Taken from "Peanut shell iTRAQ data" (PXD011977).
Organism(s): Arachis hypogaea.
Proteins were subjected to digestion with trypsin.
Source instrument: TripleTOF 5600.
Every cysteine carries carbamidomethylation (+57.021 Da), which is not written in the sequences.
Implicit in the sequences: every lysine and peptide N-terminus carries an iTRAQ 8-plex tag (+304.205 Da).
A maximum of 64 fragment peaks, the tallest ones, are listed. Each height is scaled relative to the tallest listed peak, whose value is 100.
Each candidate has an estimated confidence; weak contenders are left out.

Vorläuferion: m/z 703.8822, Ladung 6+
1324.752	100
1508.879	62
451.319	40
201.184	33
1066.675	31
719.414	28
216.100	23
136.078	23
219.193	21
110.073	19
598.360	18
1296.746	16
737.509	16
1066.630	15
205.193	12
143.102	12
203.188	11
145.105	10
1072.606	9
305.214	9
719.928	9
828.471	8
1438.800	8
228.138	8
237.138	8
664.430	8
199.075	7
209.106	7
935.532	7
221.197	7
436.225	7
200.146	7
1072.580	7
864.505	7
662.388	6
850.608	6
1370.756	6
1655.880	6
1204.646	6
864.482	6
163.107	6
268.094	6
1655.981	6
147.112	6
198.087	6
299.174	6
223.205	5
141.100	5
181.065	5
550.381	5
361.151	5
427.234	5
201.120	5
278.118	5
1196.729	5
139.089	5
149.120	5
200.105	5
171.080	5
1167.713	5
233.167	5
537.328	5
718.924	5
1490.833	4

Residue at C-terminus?
K (lysine).

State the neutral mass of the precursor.
It comes to 4217.250 Da, via (m/z − 1.00728) × 6.

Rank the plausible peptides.
KLTDEEIAFISQSATNYTNLAQVHAAENVK (confident)

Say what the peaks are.
451.319 (y1); 550.381 (y2); 664.430 (y3); 864.505 (y5); 935.532 (y6); 1072.606 (y7); 1370.756 (y10); 737.509 (b1); 850.608 (b2); 1066.675 (b4); 598.360 (b5²⁺); 1324.752 (b6); 719.414 (b7²⁺); 1508.879 (b8); 828.471 (b9²⁺); 110.073 (immonium H); 136.078 (immonium Y); 305.214 (whole tag)

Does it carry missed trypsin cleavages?
Missed after K1; count 1.